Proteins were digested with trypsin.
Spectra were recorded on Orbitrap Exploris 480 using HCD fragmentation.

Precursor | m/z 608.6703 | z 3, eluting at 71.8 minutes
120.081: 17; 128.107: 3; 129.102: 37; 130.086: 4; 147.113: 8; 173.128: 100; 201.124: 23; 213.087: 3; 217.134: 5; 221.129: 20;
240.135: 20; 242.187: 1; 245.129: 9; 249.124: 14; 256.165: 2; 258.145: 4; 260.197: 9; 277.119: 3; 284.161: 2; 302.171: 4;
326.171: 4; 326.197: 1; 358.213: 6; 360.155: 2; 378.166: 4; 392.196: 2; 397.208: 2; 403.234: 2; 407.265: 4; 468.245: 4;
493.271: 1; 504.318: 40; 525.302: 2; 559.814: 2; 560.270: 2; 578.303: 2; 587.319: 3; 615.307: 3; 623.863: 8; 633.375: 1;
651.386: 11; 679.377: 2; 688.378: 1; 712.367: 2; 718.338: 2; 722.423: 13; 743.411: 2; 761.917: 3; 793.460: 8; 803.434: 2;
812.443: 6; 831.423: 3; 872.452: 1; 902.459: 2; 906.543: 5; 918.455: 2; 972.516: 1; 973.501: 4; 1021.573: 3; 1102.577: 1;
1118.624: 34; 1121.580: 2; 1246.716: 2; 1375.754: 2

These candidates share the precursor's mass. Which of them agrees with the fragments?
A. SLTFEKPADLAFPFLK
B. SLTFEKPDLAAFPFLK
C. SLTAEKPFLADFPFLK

Choice B (SLTFEKPDLAAFPFLK).

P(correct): 0.99
Peak annotations: y1 = 147.113, y2 = 260.197, y3 = 407.265, y4 = 504.318, y5 = 651.386, y5^2 = 326.197, y6 = 722.423, y7 = 793.460, y8 = 906.543, y9 = 1021.573, y10 = 1118.624, y10^2 = 559.814, y11 = 1246.716, y11^2 = 623.863, y12 = 1375.754, y12^2 = 688.378, y13^2 = 761.917, y14^2 = 812.443, b2 = 201.124, b3 = 302.171, b7 = 803.434, b8 = 918.455, b10 = 1102.577, y1-H2O = 129.102, y1-NH3 = 130.086, y2-H2O = 242.187, y12-H2O^2 = 679.377, b3-H2O = 284.161, b5-H2O = 560.270, b11-H2O^2 = 578.303, a2 = 173.128, internal PD = 213.087, internal FP-CO = 217.134, internal TF-CO = 221.129, internal EK-H2O = 240.135, internal FP = 245.129, internal TF = 249.124, internal LAA = 256.165, internal EK = 258.145, internal FE = 277.119, internal PDL = 326.171, internal PFL = 358.213, internal TFE-H2O = 360.155, internal TFE = 378.166, internal FPF = 392.196, internal PDLA = 397.208, internal LAAF = 403.234, internal PDLAA = 468.245, imm. F = 120.081